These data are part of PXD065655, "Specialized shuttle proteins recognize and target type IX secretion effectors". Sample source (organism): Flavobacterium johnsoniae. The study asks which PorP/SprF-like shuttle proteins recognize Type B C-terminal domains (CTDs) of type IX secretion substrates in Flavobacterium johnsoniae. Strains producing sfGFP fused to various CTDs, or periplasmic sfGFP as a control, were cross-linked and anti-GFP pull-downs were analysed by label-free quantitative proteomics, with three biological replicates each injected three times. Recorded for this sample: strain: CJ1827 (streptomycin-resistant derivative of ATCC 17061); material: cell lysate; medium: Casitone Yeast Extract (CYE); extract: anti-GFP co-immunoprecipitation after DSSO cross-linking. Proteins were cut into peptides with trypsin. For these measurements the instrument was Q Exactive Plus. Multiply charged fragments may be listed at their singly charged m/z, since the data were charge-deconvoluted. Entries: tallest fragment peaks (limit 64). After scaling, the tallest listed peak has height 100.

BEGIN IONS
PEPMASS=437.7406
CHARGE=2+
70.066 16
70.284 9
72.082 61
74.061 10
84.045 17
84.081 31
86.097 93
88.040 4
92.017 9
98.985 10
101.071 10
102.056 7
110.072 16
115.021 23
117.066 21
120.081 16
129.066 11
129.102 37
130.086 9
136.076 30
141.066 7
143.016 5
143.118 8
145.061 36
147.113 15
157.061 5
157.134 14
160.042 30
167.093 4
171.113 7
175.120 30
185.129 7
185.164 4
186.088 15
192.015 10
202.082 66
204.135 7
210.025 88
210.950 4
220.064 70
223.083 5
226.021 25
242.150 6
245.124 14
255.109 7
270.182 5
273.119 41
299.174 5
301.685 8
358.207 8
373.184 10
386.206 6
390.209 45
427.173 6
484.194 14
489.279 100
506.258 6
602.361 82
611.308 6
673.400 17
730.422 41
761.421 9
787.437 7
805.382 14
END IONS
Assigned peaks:
y1 +R	175.12
y3 +NT	390.21
y4 +V	489.28
y5 +I	602.36
y5^2	301.69
y7 +AG	730.42
y8 +G	787.44
b2 +SG	145.06
b4 +AG	273.12
b5 +I	386.21
y3-NH3	373.18
b4-H2O	255.11
a2	117.07
a4	245.12
a5	358.21
internal-GA-CO	101.07
internal-GA	129.07
internal-GI-CO	143.12
internal-GI	171.11
internal-GAG	186.09
internal-AGI	242.15
internal-GIV	270.18
internal-GAGI	299.17
imm V	72.08
imm T	74.06
imm L/I	86.10
First choice: SGAGIVNTR
Confidence: tentative
Runners-up: SGGAIVNTR - tentative
The order of two neighbouring residues is in doubt.